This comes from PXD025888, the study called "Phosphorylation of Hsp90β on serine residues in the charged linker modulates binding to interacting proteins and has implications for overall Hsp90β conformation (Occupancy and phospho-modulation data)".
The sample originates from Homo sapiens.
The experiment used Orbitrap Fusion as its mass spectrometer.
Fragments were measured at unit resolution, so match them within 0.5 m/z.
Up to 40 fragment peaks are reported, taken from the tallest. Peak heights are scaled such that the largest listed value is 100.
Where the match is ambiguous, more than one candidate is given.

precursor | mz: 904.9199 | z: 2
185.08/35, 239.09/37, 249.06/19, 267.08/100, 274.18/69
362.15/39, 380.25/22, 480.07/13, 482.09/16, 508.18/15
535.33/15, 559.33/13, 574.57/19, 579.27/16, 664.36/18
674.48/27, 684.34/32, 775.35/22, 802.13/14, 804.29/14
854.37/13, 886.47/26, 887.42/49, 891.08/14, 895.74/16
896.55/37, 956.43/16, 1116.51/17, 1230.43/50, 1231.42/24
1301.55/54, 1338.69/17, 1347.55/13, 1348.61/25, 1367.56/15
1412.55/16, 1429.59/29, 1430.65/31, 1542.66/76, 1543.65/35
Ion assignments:
* 185.08 = y(1)
* 239.09 = a(2)
* 249.06 = b(2)-18
* 267.08 = b(2)
* 362.15 = b(3)-18
* 380.25 = b(3)
* 508.18 = b(4)
* 535.33 = y(4)
* 579.27 = b(5)
* 664.36 = y(5)
* 775.35 = y(6)-18
* 895.74 = precursor-18(2+)
* 956.43 = y(7)
* 1116.51 = y(8)
* 1230.43 = y(9)
* 1231.42 = y(9) iso1
* 1301.55 = y(10)
* 1412.55 = y(11)-17
* 1429.59 = y(11)
* 1430.65 = y(11) iso1
* 1542.66 = y(12)
* 1543.65 = y(12) iso1
Putative peptide: HELQANC(+57.02)YEEVK(+8.01)DR(+10.01)
Certainty: secure, 99%
Mods: carbamidomethylation on C7, a heavy SILAC label on K12 and a heavy SILAC label on R14
Theoretical neutral mass: 1807.8278 Da
Explained intensity: 62%
Protein: Cofilin-1 (CFL1, P23528)
Protein positions: 133-146
Measured neutral mass: 1807.825 Da